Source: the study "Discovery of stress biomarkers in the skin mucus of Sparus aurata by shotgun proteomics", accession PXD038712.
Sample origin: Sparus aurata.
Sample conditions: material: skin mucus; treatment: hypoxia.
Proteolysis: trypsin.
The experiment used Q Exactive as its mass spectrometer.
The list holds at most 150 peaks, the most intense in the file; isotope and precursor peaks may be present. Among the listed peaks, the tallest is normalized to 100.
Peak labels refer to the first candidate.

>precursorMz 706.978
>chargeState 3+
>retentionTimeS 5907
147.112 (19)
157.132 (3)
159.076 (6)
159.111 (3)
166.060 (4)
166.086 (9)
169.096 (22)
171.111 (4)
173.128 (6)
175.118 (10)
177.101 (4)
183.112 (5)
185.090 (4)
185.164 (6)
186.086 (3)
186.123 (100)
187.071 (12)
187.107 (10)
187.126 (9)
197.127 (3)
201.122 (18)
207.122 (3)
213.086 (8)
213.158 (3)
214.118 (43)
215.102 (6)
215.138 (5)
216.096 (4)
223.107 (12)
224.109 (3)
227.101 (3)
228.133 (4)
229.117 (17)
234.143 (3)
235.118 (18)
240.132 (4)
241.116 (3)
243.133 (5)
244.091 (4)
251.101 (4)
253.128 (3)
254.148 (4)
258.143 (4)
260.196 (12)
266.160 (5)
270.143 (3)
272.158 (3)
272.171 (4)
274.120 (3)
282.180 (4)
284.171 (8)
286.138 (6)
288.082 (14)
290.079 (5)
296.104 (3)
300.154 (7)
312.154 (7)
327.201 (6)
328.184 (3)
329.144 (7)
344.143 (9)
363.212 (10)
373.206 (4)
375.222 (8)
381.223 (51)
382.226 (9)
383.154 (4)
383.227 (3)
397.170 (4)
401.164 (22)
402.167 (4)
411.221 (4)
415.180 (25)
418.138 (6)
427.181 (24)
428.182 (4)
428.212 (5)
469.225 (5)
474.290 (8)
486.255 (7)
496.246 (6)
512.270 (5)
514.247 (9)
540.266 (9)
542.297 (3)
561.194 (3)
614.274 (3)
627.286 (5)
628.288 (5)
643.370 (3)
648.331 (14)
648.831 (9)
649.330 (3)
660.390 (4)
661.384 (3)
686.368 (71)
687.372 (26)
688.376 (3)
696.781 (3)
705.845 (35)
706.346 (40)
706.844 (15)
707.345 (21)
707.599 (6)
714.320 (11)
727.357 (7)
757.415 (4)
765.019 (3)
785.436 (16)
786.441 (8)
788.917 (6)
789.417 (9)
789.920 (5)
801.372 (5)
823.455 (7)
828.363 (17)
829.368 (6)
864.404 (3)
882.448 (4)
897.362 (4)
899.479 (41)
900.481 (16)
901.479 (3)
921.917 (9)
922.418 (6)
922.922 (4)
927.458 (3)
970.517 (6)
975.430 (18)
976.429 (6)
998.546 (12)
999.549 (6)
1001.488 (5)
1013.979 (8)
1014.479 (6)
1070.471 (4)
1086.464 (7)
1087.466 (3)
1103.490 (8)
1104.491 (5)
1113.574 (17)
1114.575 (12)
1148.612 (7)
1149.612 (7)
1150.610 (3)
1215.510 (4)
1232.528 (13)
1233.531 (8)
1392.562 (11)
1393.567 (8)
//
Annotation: [(147.112, "y1 +K"), (284.171, "y2 +H"), (381.223, "y3 +P"), (496.246, "y4 +D"), (627.286, "y5 +M"), (714.320, "y6 +S"), (828.363, "y7 +N"), (975.430, "y8 +F"), (1103.490, "y9 +Q"), (1232.528, "y10 +E"), (1392.562, "y11 +C[+57.0215]"), (696.781, "y11^2"), (214.118, "b2 +NV"), (327.201, "b3 +I"), (614.274, "b6 +DGD"), (727.357, "b7 +L"), (266.160, "y2-H2O"), (363.212, "y3-H2O"), (1086.464, "y9-NH3"), (1215.510, "y10-NH3"), (186.123, "a2"), (286.138, "int IDG"), (288.082, "int DGD"), (328.184, "int VID"), (401.164, "int IDGD"), (418.138, "int C[+57.0215]EQ"), (187.126, "a2 iso1"), (382.226, "y3 iso1"), (383.227, "y3 iso2"), (402.167, "int IDGD iso1"), (829.368, "y7 iso1"), (976.429, "y8 iso1"), (1087.466, "y9-NH3 iso1"), (1104.491, "y9 iso1"), (1233.531, "y10 iso1"), (1393.567, "y11 iso1")]
Assignment: NVIDGDLC[+57.0215]EQFNSMDPHK 99%
Modified residues: carbamidomethylation on C8
Chemical formula: C88H135N25O32S2
Share of listed intensity explained: 33%
Bonds covered: 14 of 17
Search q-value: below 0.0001
Protein: Splicing factor 3B subunit 3 (SF3B3, A0A671VBP0)
Protein positions: 1172-1189
Residues the ladder does not order: N1-V2, D4-D6
Likely interfering peptide: ADIDVNVPDVDIK (2+, m/z 706.87): b2 187.071, y2 260.196, b3 300.154, y3 375.222, b4 415.180, y4 474.290, b5 514.247, b6 628.288, y6 686.368, y7 785.436, y8 899.479, y9 998.546, y10 1113.574